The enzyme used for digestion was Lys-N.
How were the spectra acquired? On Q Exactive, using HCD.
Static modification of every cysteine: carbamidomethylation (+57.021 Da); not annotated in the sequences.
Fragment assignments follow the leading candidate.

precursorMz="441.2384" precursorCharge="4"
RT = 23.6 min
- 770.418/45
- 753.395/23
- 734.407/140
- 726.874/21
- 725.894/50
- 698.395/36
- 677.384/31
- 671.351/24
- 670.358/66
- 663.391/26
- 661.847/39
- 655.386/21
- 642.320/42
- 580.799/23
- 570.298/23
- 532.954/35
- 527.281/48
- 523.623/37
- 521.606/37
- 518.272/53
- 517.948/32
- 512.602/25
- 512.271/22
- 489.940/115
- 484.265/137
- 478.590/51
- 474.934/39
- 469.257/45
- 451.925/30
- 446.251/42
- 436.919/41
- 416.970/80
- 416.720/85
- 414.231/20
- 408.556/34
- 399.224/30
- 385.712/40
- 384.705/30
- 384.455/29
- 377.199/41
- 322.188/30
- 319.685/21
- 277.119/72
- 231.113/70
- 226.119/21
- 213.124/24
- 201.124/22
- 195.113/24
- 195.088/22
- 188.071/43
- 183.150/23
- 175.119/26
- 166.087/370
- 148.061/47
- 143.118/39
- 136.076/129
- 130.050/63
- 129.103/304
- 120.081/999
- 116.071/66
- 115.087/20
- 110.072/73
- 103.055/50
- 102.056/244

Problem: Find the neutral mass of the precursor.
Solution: 1760.924 Da, from (m/z − 1.00728) × 4.

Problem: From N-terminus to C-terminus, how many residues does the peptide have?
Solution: 14 amino acid residues.

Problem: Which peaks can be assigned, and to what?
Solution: 166.09 (y(1) +F), 753.40 (y(12)²⁺), 655.39 (b(5)), 770.42 (b(6) +D), 385.71 (b(6)²⁺), 414.23 (b(10)³⁺), 677.38 (b(11)²⁺ +L), 451.93 (b(11)³⁺), 734.41 (b(12)²⁺ +N), 489.94 (b(12)³⁺), 532.95 (b(13)³⁺ +E), 277.12 (y(2)-H2O), 319.69 (b(5)-NH3²⁺), 377.20 (b(6)-NH3²⁺), 725.89 (b(12)-NH3²⁺), 102.06 (imm E), 120.08 (imm F)

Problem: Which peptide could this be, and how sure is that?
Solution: KQRLEDKGRELNEF (99%)

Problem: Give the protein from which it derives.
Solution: Prefoldin subunit 2 (BOX15_Mlig000929g2, A0A267GCQ8), residues 114 to 127.

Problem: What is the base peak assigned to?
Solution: The peak at m/z 120.081 comes from imm F, that is, the immonium ion of phenylalanine.

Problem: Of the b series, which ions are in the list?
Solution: b5, b6, b10, b11, b12 and b13.